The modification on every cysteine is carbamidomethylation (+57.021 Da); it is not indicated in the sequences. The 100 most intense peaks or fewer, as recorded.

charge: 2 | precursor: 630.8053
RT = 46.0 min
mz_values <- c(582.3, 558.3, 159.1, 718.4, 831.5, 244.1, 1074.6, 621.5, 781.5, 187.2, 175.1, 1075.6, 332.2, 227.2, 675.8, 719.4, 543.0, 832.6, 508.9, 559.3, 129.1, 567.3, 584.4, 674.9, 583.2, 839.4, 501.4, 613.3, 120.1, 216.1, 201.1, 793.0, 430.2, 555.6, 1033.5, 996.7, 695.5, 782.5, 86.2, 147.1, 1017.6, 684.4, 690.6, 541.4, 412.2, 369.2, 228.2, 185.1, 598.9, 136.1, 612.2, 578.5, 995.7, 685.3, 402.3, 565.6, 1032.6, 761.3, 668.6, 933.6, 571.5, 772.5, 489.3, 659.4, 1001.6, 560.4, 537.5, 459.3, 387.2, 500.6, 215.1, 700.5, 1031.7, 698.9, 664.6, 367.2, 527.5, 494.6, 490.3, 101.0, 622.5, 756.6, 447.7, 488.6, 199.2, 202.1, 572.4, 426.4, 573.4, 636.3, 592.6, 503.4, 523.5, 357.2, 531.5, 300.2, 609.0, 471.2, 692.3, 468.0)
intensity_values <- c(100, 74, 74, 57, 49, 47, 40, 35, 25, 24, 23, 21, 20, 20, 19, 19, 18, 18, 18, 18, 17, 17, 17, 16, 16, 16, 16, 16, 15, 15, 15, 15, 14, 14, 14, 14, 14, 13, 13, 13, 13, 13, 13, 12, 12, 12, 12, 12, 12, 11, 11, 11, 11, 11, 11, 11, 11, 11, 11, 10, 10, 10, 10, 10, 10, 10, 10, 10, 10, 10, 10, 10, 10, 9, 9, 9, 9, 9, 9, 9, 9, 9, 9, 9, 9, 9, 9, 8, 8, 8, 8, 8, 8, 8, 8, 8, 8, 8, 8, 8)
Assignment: SVGWLCPEGQK
Chance of being right: 99%
Mass error: -0.6 ppm
Bond coverage: 7 of 10
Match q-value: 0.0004
Source protein: Uncharacterized protein (TGME49_284620, S8FB83)
Residues: 1844-1854
Organism: Toxoplasma gondii
Precursor neutral mass: 1259.596 Da
Marked peaks:
mz,ion
86.2,imm. L/I
147.1,y(1)
187.2,b(2)
216.1,a(3)
244.1,b(3)
332.2,y(3)
402.3,a(4)
412.2,b(4)-H2O
430.2,b(4)
558.3,y(5)
559.3,y(5) isotope
621.5,precursor-H2O++
718.4,y(6)
719.4,y(6) isotope
831.5,y(7)
832.6,y(7) isotope
1017.6,y(8)
1074.6,y(9)
1075.6,y(9) isotope

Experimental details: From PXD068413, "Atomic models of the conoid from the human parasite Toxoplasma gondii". Material from Toxoplasma gondii was analysed. Isolated conoid preparation run on 12% Bis-Tris SDS-PAGE, lanes cut into three sections and pooled, in-gel trypsin digestion; 2 h gradient on C18 CSH nanocolumn, Orbitrap Eclipse OT-IT-HCD. Protein digestion was performed with trypsin. Instrument = Orbitrap Eclipse. The fragment scans are low resolution (about ±0.5 m/z).